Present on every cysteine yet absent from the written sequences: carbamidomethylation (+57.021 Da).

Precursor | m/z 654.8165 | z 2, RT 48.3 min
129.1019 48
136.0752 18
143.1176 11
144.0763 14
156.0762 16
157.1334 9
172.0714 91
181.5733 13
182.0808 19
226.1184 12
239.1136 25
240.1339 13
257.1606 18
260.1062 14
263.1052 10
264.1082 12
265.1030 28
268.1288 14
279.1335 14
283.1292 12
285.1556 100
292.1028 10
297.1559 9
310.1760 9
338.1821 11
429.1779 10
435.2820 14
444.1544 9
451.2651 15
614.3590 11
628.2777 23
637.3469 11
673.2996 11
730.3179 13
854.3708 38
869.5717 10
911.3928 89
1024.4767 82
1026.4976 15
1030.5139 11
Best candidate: NGILGPECGTKY [99%]
Molecular formula: C56H89N15O19S; Calculated monoisotopic mass: 1307.6180 Da; Mass error: +0.4 ppm; Intensity explained: 59%; Backbone bonds with an ion: 7 of 11; Source protein: Protein-glutamine gamma-glutamyltransferase 2 (TGM2, P21980); Location: 517-528; Measured neutral mass: 1307.618 Da
Marked peaks:
129.1019 48 ?
136.0752 18 imm(Y)
143.1176 11 ?
144.0763 14 a2
156.0762 16 ?
157.1334 9 ?
172.0714 91 b2
181.5733 13 ?
182.0808 19 y1
226.1184 12 ?
239.1136 25 ?
240.1339 13 ?
257.1606 18 a3
260.1062 14 ?
263.1052 10 ?
264.1082 12 ?
265.1030 28 ?
268.1288 14 b3-NH3
279.1335 14 ?
283.1292 12 ?
285.1556 100 b3
292.1028 10 ?
297.1559 9 ?
310.1760 9 y2
338.1821 11 ?
429.1779 10 ?
435.2820 14 ?
444.1544 9 int(GPEC)
451.2651 15 ?
614.3590 11 ?
628.2777 23 y5
637.3469 11 ?
673.2996 11 int(PECGTK)
730.3179 13 ?
854.3708 38 y7
869.5717 10 ?
911.3928 89 y8
1024.4767 82 y9
1026.4976 15 ?
1030.5139 11 ?

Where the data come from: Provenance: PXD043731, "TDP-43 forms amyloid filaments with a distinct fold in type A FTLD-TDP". The sample was taken from Homo sapiens. The proteins had been digested by chymotrypsin. Spectra were acquired by HCD fragmentation; the instrument was Orbitrap Eclipse.